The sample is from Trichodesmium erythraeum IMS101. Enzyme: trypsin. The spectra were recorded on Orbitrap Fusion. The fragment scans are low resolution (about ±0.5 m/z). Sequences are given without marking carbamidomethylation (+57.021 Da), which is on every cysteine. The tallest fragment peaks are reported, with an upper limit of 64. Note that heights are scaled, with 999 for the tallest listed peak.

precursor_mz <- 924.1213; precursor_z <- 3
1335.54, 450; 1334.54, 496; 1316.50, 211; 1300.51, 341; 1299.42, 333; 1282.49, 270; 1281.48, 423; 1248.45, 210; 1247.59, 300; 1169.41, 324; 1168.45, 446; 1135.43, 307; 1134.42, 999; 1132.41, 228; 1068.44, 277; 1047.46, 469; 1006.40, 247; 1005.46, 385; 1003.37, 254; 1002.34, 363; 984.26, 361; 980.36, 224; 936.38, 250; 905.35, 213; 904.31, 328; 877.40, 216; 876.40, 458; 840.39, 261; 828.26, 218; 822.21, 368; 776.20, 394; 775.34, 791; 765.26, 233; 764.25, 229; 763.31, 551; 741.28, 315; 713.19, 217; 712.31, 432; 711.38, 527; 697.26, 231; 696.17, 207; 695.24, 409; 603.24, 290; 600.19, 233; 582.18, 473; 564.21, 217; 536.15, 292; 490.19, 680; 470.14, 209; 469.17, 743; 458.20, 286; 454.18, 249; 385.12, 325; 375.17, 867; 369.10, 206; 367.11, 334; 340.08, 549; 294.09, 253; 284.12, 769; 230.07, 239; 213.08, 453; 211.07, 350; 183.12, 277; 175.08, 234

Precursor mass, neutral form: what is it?
The neutral mass is 2769.342 Da, from (m/z − 1.00728) × 3.

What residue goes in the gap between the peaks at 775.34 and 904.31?
The gap is 128.97, which matches glutamate (E), residue mass 129.04.

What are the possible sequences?
DLLDFHSSSPSIPLEEVEPAAEIM[Oxidation]K 0.99

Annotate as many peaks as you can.
b2-H2O 211.07, y2 294.09, b8 2+ 458.20, y4 536.15, b6 741.28, y7 775.34, y7 M+1 776.20, b7 828.26, y8 904.31, y8 M+1 905.35, b9 1002.34, b19 2+ 1047.46, y10 1132.41, b12 1299.42, b12 M+1 1300.51

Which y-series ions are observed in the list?
y2, y4, y7, y8 and y10.

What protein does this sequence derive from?
glutamate synthase (ferredoxin) (Tery_0466, Q119A1), residues 872 to 896.

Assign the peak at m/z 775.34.
At m/z 775.34 the ion is y7, which denotes the last 7 residues (PAAEIMK), charge 1+.